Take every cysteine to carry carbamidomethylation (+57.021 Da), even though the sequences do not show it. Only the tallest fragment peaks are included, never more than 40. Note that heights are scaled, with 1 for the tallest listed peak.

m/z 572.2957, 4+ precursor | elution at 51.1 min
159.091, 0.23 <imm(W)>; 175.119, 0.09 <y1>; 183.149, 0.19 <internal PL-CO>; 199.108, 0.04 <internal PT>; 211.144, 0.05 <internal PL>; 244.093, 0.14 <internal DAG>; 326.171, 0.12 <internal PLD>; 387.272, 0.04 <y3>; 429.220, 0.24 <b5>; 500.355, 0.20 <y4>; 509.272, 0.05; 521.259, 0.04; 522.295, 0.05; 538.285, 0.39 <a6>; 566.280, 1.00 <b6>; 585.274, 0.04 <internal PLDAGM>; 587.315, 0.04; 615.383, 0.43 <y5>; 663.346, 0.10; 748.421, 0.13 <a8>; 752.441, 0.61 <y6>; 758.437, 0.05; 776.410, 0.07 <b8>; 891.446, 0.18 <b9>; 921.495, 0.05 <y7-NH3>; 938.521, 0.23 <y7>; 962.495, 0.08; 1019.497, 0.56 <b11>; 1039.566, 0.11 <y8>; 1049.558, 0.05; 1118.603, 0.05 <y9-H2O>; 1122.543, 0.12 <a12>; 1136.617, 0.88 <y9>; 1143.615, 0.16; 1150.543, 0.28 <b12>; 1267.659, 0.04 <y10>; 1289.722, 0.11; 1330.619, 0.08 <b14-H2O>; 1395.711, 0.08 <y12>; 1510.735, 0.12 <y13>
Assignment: RGGTGHPLDAGMPTWHDLVLR - 99%
Mods: none
Monoisotopic mass: 2285.1488 Da
Explained intensity: 90%
Backbone bonds with an ion: 13 of 20
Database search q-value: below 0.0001
Taxon: Sordaria macrospora
Observed mass: 2285.154 Da
Residues whose order the peaks leave open: R1-G5, P7-L8, A10-G11, V19-L20

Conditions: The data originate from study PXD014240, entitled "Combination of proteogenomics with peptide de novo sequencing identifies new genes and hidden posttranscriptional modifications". Sample from Sordaria macrospora. Recorded for this sample: strain: R19027 (wild type); genotype: wild type; genome: PRJNA391581; material: mycelium; time: 7 days; medium: BMM liquid medium; method: trypsin digestion, pH 8. Proteins were subjected to digestion with trypsin.